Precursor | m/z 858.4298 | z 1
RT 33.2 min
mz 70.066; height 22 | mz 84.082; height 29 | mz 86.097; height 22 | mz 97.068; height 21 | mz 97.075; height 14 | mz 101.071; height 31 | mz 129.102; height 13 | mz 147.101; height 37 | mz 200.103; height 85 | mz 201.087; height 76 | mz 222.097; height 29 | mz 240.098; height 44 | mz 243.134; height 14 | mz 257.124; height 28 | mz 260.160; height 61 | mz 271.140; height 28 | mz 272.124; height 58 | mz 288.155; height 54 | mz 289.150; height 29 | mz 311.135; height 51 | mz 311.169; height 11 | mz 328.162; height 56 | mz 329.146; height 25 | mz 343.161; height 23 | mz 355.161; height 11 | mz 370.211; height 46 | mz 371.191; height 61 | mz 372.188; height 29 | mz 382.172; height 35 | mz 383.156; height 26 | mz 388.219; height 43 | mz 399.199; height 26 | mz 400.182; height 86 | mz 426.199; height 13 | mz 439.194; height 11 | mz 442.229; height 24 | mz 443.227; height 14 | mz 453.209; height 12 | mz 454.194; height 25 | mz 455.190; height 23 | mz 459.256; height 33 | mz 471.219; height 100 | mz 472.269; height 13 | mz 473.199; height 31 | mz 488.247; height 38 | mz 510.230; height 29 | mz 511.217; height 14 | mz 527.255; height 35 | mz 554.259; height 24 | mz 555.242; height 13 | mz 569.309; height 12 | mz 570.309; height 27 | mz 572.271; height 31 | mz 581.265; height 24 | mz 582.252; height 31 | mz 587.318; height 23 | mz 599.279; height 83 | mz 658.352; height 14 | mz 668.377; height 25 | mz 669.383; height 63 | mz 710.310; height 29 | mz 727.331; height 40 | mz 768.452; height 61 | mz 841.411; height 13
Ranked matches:
  AEAQAQQL - confident, 99%
Chemical formula: C35H59N11O14 | Theoretical neutral mass: 857.4243 Da | Matched intensity: 54% | Bonds covered: 6 of 7 | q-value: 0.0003 | Organism: Homo sapiens | Observed mass: 857.423 Da | Order not fixed by the main ion series: A1-E2
Ions assigned:
- imm. L/I, 86.097
- imm. Q, 101.071
- b(2), 201.087
- y(2), 260.160
- AQA internal, 271.140
- b(3), 272.124
- EAQ-H2O internal, 311.135
- QAQ internal, 328.162
- EAQ internal, 329.146
- y(3)-H2O, 370.211
- a(4), 372.188
- b(4)-H2O, 382.172
- b(4)-NH3, 383.156
- y(3), 388.219
- AQAQ internal, 399.199
- b(4), 400.182
- y(4)-NH3, 442.229
- a(5), 443.227
- b(5)-H2O, 453.209
- b(5)-NH3, 454.194
- y(4), 459.256
- b(5), 471.219
- b(6)-H2O, 581.265
- b(6)-NH3, 582.252
- y(5), 587.318
- b(6), 599.279
- y(6), 658.352
- b(7)-NH3, 710.310
- b(7), 727.331
- parent-NH3, 841.411

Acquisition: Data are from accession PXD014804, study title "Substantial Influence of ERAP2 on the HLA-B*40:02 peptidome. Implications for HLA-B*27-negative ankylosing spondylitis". The sample comes from Homo sapiens. Sample details: strain: HMy2.C1R transfected with HLA-B*40:02; material: B lymphoblastoid cells; extract: HLA class I-bound peptides (W6/32 immunoaffinity, acid elution). There was no protease digestion in this experiment. The instrument in this experiment was Q Exactive; ions were fragmented by HCD.